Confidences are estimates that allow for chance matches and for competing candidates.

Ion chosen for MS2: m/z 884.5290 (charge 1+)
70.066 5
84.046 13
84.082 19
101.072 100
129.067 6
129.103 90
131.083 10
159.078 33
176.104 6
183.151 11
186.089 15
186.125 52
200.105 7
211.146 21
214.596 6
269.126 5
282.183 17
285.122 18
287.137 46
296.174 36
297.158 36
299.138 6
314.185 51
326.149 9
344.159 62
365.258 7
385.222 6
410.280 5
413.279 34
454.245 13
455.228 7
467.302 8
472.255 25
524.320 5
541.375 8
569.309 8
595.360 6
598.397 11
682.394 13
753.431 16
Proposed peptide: SAQGKPLAL - 99%
PTMs: none; Monoisotopic mass: 883.5127 Da; Precursor error: +10.2 ppm; Explained intensity: 60%
Peak labels: 413.279 = y4, 541.375 = y5, 598.397 = y6, 159.078 = b2, 287.137 = b3, 344.159 = b4, 472.255 = b5, 569.309 = b6, 682.394 = b7, 753.431 = b8, 326.149 = b4-H2O, 454.245 = b5-H2O, 455.228 = b5-NH3, 131.083 = a2, 282.183 = internal PLA, 314.185 = internal QGK, 385.222 = internal AQGK, 410.280 = internal KPLA, 70.066 = imm P, 84.046 = imm Q-NH3, 84.082 = imm K-NH3, 101.072 = imm Q

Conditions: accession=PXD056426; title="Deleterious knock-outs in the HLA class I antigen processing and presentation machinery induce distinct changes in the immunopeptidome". The sample was prepared from Homo sapiens. The sample: strain: HAP1; material: cultured cells; extract: HLA class I immunopeptides (W6/32 immunoprecipitation). Digestion enzyme: none used. Acquisition details: instrument Q Exactive HF, fragmentation HCD.